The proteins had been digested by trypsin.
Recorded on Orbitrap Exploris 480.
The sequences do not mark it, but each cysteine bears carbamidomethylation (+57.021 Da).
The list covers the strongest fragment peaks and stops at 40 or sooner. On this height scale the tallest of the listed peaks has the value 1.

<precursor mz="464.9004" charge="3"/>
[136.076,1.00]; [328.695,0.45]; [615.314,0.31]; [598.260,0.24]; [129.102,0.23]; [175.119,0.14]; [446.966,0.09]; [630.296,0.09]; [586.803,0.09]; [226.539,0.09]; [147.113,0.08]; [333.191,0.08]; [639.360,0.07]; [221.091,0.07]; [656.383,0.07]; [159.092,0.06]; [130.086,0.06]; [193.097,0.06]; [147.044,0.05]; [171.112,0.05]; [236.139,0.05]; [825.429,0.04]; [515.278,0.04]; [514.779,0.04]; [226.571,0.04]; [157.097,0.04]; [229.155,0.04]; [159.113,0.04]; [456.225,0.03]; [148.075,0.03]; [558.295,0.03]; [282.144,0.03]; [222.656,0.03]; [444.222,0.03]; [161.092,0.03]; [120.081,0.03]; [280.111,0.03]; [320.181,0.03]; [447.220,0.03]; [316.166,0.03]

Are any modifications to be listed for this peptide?
No, nothing to report.

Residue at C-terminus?
Residue: arginine (R).

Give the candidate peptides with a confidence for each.
YGGSSVADPDRIR 99%

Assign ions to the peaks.
y1	175.119
y3²⁺	222.656
y5	656.383
y5²⁺	328.695
y9²⁺	514.779
y10²⁺	558.295
y11²⁺	586.803
y12²⁺	615.314
b2	221.091
y5-NH3	639.360
y5-NH3²⁺	320.181
y7-NH3	825.429
a2	193.097
int. VA	171.112
imm Y	136.076
y9²⁺ iso1	515.278

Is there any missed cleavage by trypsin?
1, C-terminal to R11.

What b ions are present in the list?
b2.